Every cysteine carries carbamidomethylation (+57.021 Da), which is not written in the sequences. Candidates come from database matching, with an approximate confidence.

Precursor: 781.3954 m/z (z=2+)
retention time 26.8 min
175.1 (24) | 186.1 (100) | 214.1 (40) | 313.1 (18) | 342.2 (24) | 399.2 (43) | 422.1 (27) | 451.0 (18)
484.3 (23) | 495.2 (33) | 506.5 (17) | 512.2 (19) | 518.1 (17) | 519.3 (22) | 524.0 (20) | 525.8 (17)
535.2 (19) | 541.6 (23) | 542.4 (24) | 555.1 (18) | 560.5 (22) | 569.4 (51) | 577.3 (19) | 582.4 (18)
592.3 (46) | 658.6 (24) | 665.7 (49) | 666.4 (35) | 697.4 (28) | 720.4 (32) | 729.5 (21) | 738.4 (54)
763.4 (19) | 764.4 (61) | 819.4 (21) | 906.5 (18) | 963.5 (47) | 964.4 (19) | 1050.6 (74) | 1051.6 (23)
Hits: {"NVQGISGSVQGGTTEK": 0.99}
Formula: C63H108N20O26
Theoretical neutral mass: 1560.7744 Da
Precursor mass error: +1.2 ppm
Share of listed intensity explained: 50%
Cleavages seen: 10 of 15
Precursor neutral mass: 1560.776 Da
What each peak is:
175.1 (24) <?> | 186.1 (100) <a2> | 214.1 (40) <b2> | 313.1 (18) <?> | 342.2 (24) <b3> | 399.2 (43) <b4> | 422.1 (27) <?> | 451.0 (18) <?>
484.3 (23) <a5> | 495.2 (33) <b5-NH3> | 506.5 (17) <?> | 512.2 (19) <b5> | 518.1 (17) <?> | 519.3 (22) <?> | 524.0 (20) <?> | 525.8 (17) <y11^2>
535.2 (19) <y5> | 541.6 (23) <?> | 542.4 (24) <?> | 555.1 (18) <?> | 560.5 (22) <?> | 569.4 (51) <?> | 577.3 (19) <?> | 582.4 (18) <b6-NH3 or y12^2>
592.3 (46) <y6> | 658.6 (24) <?> | 665.7 (49) <?> | 666.4 (35) <?> | 697.4 (28) <?> | 720.4 (32) <y7> | 729.5 (21) <?> | 738.4 (54) <?>
763.4 (19) <?> | 764.4 (61) <?> | 819.4 (21) <y8> | 906.5 (18) <y9> | 963.5 (47) <y10> | 964.4 (19) <y10 isotope> | 1050.6 (74) <y11> | 1051.6 (23) <y11 isotope>

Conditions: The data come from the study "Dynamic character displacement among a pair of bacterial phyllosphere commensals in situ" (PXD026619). The study's record names Rhizobium sp. Leaf68 and Sphingomonas sp. Leaf257. Digest: trypsin. Mass spectrometer Orbitrap Fusion, fragmentation HCD. MS2 resolution: low (0.5 m/z tolerance).